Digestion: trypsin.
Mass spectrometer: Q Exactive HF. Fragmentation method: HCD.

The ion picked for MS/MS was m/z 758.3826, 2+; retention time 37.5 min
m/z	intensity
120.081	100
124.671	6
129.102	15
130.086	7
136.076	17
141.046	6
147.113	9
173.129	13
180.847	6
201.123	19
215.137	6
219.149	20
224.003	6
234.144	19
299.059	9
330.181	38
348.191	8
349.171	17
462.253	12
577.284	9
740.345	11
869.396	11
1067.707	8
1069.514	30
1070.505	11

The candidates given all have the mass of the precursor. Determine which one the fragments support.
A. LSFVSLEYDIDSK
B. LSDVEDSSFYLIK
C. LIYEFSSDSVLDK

Option: A; peptide: LSFVSLEYDIDSK. Count of matched b and y ions: 10 for A, 2 for B and 1 for C.

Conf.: 99%
Interpreted peaks: y1 +K 147.113; y2 +S 234.144; y3 +D 349.171; y4 +I 462.253; y5 +D 577.284; y6 +Y 740.345; y7 +E 869.396; y9 +SL 1069.514; b2 +LS 201.123; b3 +F 348.191; y1-H2O 129.102; y1-NH3 130.086; b3-H2O 330.181; a2 173.129; imm. F 120.081; imm. Y 136.076